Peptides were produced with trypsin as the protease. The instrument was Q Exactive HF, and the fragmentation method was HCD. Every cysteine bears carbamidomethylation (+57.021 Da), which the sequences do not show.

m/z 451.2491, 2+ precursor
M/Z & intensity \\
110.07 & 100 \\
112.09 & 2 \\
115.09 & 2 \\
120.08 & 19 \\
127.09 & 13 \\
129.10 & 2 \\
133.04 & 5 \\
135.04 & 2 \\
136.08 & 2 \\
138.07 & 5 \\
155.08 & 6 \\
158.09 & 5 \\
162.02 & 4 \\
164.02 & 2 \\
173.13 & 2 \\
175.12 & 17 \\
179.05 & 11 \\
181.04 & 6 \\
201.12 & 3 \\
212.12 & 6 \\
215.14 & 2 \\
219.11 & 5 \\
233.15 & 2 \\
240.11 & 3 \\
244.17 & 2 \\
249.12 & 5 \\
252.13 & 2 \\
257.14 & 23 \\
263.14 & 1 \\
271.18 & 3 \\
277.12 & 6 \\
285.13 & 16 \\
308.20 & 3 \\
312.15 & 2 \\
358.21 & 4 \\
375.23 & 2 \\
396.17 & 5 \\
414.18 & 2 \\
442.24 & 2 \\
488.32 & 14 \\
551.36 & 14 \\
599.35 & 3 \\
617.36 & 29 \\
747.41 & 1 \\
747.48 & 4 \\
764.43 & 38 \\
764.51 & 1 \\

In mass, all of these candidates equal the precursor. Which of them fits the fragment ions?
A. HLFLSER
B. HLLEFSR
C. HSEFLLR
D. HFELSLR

HFELSLR, listed as D.

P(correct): 99%
Fragment matches:
110.07 → H immonium
764.43 → y6
617.36 → y5
257.14 → a2
120.08 → F immonium
175.12 → y1
285.13 → b2
488.32 → y4
277.12 → int(FE)
396.17 → b3-H2O
158.09 → y1-NH3
249.12 → int(FE-CO)
358.21 → y3-NH3
599.35 → y5-H2O
271.18 → y2-NH3
201.12 → int(LS)
375.23 → y3
173.13 → int(LS-CO)
112.09 → R-NH3 immonium
414.18 → b3
442.24 → prec-H2O^2
747.41 → y6-NH3